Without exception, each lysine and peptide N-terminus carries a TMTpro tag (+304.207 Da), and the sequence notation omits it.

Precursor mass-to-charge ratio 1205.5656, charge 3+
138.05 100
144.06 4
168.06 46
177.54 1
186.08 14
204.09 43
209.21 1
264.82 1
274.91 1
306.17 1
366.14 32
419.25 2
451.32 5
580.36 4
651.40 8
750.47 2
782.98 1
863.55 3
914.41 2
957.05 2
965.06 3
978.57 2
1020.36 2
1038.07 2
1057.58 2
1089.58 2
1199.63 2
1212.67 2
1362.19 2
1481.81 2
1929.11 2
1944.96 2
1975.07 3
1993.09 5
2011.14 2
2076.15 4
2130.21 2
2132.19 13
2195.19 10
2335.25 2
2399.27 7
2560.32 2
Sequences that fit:
1. N[Glycan:HexNAc4Hex5]M[Oxidation]TLFSDLVAEK (prob. 90%)
Modified residues: an N-glycan of composition HexNAc4Hex5 on N1 and oxidation on M2
Monoisotopic mass: 3613.6711 Da
Precursor error: +1.1 ppm
From protein: Collagen alpha-2(VI) chain (Col6a2, Q02788)
Location: 800-811
Organism: Mus musculus
Order not fixed by the main ion series: M2-L4, F5-S6
Annotated peaks:
* 138.05 = ox HexNAc fragment
* 144.06 = ox HexNAc fragment
* 168.06 = ox HexNAc-2H2O
* 186.08 = ox HexNAc-H2O
* 204.09 = ox HexNAc
* 366.14 = ox HexHexNAc
* 419.25 = b1
* 451.32 = y1
* 580.36 = y2
* 651.40 = y3
* 750.47 = y4
* 863.55 = y5
* 978.57 = y6
* 1199.63 = Y2^2
* 1212.67 = y8
* 2195.19 = Y1
* 2560.32 = Y3

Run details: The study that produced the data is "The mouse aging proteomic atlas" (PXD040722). Source organism: Mus musculus. The sample: strain: C57BL/6J; genotype: wild type; mixed in run: ages 6, 15, 24 and 30 months. Protein digestion was performed with trypsin. Instrument: Orbitrap Fusion Lumos.